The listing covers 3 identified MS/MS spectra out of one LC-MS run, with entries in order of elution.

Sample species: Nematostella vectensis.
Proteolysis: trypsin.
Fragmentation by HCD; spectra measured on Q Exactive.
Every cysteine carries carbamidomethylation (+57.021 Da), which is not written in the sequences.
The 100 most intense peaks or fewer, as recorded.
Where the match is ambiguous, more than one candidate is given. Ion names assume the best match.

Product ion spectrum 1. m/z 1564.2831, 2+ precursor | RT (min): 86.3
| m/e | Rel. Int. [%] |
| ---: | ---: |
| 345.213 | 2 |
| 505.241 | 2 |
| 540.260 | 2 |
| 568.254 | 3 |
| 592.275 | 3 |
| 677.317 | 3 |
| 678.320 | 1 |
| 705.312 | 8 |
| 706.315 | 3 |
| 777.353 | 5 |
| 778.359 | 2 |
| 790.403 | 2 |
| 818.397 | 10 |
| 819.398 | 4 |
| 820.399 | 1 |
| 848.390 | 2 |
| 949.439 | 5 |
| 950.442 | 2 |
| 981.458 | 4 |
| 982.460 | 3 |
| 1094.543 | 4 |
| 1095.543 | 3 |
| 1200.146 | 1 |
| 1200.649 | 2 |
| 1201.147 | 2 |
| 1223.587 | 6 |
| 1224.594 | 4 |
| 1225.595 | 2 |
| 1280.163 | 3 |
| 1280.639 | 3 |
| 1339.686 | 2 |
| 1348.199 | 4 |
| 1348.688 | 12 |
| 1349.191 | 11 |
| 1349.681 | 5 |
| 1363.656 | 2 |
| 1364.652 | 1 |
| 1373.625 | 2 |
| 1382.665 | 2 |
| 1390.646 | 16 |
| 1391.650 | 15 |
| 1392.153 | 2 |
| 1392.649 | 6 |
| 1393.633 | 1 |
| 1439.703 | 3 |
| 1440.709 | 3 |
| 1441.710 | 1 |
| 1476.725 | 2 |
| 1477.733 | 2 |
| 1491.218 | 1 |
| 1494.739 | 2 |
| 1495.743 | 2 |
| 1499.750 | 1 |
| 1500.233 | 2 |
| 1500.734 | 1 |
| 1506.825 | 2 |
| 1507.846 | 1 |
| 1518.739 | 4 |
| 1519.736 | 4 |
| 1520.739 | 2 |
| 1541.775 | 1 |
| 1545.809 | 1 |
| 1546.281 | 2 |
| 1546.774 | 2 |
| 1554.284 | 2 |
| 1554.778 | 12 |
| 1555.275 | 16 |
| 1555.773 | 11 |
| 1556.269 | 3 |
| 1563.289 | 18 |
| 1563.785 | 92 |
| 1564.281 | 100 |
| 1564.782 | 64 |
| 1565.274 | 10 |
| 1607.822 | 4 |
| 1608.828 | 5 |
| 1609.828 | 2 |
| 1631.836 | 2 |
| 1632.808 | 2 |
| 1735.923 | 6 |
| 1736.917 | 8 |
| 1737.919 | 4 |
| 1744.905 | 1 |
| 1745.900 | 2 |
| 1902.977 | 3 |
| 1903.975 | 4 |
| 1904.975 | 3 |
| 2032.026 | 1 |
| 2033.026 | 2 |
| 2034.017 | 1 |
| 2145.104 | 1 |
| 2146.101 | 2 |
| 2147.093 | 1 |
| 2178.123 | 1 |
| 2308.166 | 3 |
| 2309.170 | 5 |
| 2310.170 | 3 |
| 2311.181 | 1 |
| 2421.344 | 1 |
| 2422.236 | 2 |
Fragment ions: {"1564.281": "precursor++ 13C2", "1563.785": "precursor++ 13C", "1564.782": "precursor++ 13C3", "1563.289": "precursor++", "1390.646": "y13+", "1555.275": "precursor-NH3++ 13C", "1391.650": "y13+ 13C", "1554.778": "precursor-NH3++", "1555.773": "precursor-NH3++ 13C2", "818.397": "b7+", "705.312": "b6+", "1736.917": "b15+ 13C", "1735.923": "b15+", "1392.649": "y13+ 13C2", "1223.587": "b10+", "1608.828": "b14+ 13C", "949.439": "y9+", "2309.170": "y21+ 13C", "777.353": "y7+", "1903.975": "y18+ 13C", "1224.594": "b10+ 13C", "1348.199": "y24++", "1518.739": "y14+", "1607.822": "b14+", "981.458": "b8+", "819.398": "b7+ 13C", "1519.736": "y14+ 13C", "1094.543": "b9+", "1737.919": "b15+ 13C2", "1439.703": "b26++", "2310.170": "y21+ 13C2", "1556.269": "precursor-NH3++ 13C3", "1902.977": "y18+", "677.317": "a6+", "568.254": "b5+", "592.275": "y5+", "1095.543": "b9+ 13C", "1904.975": "y18+ 13C2", "2308.166": "y21+", "706.315": "b6+ 13C", "982.460": "b8+ 13C", "1554.284": "precursor-H2O++", "1609.828": "b14+ 13C2", "848.390": "y8+", "2146.101": "y20+ 13C", "1520.739": "y14+ 13C2", "2033.026": "y19+ 13C", "345.213": "y3+", "950.442": "y9+ 13C", "1631.836": "y15+", "1494.739": "b13+", "1363.656": "b12-H2O+", "505.241": "y4+", "1495.743": "b13+ 13C", "1745.900": "y16+ 13C", "1476.725": "b13-H2O+", "1477.733": "b13-H2O+ 13C", "1382.665": "b25-NH3++", "790.403": "a7+", "540.260": "a5+", "1225.595": "b10+ 13C2", "778.359": "y7+ 13C", "1373.625": "y13-NH3+", "2032.026": "y19+", "1364.652": "b12-H2O+ 13C", "2147.093": "y20+ 13C2", "2311.181": "y21+ 13C3", "2145.104": "y20+", "678.320": "a6+ 13C", "1744.905": "y16+", "820.399": "b7+ 13C2", "2034.017": "y19+ 13C2"}
Leading candidate: ALMDHHIYLEGTLLKPNMVTAGQSCPTK as its M+2 isotope - very strong
Intensity explained: 87%
Source protein: Fructose-bisphosphate aldolase (NEMVEDRAFT_v1g244812, A7SF13)
Position in protein: 214-241
Species: Nematostella vectensis
Measured neutral mass: 3126.552 Da (M+2 peak)

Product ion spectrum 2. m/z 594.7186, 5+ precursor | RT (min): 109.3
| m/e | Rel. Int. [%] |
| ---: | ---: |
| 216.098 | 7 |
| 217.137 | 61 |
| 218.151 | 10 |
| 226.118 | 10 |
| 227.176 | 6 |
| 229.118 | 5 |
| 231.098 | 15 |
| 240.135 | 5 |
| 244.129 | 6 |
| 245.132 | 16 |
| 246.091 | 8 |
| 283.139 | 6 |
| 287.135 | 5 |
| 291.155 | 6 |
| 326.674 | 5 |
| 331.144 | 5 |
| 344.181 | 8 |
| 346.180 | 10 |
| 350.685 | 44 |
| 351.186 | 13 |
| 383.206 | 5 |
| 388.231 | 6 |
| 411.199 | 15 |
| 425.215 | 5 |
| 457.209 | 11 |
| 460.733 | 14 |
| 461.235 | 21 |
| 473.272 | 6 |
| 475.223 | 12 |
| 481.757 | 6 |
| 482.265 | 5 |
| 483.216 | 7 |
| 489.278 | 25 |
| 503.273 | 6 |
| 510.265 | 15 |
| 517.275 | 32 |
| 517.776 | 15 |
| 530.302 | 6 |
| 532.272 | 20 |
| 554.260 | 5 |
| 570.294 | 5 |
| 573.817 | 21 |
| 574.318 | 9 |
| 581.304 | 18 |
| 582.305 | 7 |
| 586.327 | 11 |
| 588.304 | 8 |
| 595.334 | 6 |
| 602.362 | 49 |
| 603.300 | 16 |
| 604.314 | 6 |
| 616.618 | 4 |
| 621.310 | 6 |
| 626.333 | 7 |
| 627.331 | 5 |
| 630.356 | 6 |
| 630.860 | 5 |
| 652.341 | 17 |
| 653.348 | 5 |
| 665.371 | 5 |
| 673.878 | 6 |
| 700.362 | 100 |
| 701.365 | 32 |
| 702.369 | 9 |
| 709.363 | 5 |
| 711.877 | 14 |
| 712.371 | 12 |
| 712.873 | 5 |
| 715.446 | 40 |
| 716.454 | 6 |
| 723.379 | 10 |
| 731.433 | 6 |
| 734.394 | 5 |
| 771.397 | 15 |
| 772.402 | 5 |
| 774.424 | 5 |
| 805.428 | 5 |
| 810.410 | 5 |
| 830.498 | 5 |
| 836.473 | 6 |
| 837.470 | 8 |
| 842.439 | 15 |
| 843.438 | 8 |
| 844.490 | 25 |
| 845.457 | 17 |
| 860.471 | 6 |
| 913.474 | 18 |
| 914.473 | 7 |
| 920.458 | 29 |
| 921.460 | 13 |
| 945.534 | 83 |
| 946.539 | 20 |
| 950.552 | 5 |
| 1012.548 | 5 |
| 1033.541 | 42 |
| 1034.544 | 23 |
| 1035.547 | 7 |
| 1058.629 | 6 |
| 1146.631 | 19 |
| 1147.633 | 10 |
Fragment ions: {"700.362": "y8+", "350.685": "y8++", "1033.541": "b10+", "517.275": "b10++", "701.365": "y8+ 13C", "920.458": "b9+", "1034.544": "b10+ 13C", "573.817": "b11++", "461.235": "y5+", "532.272": "y6+", "1146.631": "b11+", "913.474": "y11+", "245.132": "b5-H2O++", "842.439": "y10+", "411.199": "int(PGAGGA)", "517.776": "b10++ 13C", "771.397": "y9+", "711.877": "y18++", "460.733": "b9++", "921.460": "b9+ 13C", "351.186": "y8++ 13C", "226.118": "int(GAP)", "218.151": "y2+", "1147.633": "b11+ 13C", "702.369": "y8+ 13C2", "574.318": "b11++ 13C", "843.438": "y10+ 13C", "914.473": "y11+ 13C", "483.216": "int(PAAGGE)", "216.098": "int(SAG)", "1035.547": "b10+ 13C2", "630.356": "b12++", "673.878": "b13++", "283.139": "int(GAPG)", "227.176": "int(LI)", "621.310": "b6+", "772.402": "y9+ 13C", "734.394": "b7+", "240.135": "int(AAP)", "805.428": "b8+", "229.118": "int(DL)", "287.135": "int(SAGA)", "630.860": "b12++ 13C", "1012.548": "y12+"}
Leading candidate: ALQGHNIADLILSAGAPGAGGAVAAAPAAGGEAK as its M+2 isotope - very strong
Intensity explained: 50%
Source protein: Large ribosomal subunit protein P1 (NEMVEDRAFT_v1g186829, A7S837)
Position in protein: 50-83
Species: Nematostella vectensis
Measured neutral mass: 2968.557 Da (M+2 peak)

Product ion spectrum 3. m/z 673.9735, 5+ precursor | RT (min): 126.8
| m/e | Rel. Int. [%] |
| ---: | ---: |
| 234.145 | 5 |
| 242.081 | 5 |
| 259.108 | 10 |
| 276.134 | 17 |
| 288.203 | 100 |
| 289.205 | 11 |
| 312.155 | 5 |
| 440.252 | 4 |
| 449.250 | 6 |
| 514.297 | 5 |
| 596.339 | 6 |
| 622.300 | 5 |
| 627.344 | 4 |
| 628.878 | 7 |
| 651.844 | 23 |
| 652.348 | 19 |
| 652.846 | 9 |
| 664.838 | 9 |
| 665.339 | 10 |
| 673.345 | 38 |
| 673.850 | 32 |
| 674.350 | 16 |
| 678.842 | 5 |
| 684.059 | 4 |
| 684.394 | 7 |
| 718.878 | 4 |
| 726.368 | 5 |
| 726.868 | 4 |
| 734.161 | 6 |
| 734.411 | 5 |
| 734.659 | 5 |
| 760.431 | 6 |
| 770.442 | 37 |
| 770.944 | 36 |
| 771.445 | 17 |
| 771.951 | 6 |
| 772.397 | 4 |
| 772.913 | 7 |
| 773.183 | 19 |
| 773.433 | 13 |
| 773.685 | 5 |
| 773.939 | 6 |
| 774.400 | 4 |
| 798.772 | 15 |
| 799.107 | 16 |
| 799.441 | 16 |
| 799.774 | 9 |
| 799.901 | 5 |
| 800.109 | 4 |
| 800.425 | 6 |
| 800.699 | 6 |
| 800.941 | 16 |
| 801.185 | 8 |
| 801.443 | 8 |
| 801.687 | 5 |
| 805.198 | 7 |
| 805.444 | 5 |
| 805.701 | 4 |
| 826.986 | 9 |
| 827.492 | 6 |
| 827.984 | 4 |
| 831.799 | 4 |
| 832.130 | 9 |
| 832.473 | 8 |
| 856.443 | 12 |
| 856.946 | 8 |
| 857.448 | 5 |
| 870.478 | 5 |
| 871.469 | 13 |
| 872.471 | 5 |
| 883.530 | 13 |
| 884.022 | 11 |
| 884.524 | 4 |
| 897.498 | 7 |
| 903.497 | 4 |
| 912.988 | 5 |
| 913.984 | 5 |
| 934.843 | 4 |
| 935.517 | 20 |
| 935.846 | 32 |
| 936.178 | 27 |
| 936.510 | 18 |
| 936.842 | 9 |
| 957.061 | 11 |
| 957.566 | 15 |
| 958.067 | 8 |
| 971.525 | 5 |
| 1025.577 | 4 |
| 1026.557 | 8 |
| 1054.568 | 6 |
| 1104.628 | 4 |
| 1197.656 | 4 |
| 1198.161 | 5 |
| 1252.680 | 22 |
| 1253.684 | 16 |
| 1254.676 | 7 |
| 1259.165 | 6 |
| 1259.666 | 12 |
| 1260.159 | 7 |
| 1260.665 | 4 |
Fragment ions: {"288.203": "y2+", "770.442": "y12++", "770.944": "y12++ 13C", "935.846": "y24+++ 13C", "936.178": "y24+++ 13C2", "935.517": "y24+++", "936.510": "y24+++ 13C3", "276.134": "b2+", "771.445": "y12++ 13C2", "799.107": "y20+++ 13C", "799.441": "y20+++ 13C2", "957.566": "y15++ 13C", "798.772": "y20+++", "871.469": "b8+", "883.530": "y14++", "856.443": "b16++", "957.061": "y15++", "289.205": "y2+ 13C", "259.108": "b2-NH3+", "799.774": "y20+++ 13C3", "826.986": "y13++", "832.130": "y21+++ 13C", "856.946": "b16++ 13C", "958.067": "y15++ 13C2", "628.878": "y10++", "684.394": "y16+++ 13C", "827.492": "y13++ 13C", "771.951": "y12++ 13C3", "726.368": "b14++", "799.901": "b15++", "857.448": "b16++ 13C2", "912.988": "b17++", "312.155": "int(PDV)", "872.471": "b8+ 13C", "1198.161": "y20++ 13C", "726.868": "b14++ 13C", "1197.656": "y20++", "831.799": "y21+++", "440.252": "int(VKPD)", "1104.628": "y18++", "772.397": "b7+", "684.059": "y16+++"}
Leading candidate: FQGVKPDVVGEGTHFLIPWVQRPIIFDIR as its M+2 isotope - very strong
Intensity explained: 53%
Source protein: Prohibitin (NEMVEDRAFT_v1g177481, A7RG85)
Position in protein: 42-70
Species: Nematostella vectensis
Measured neutral mass: 3364.831 Da (M+2 peak)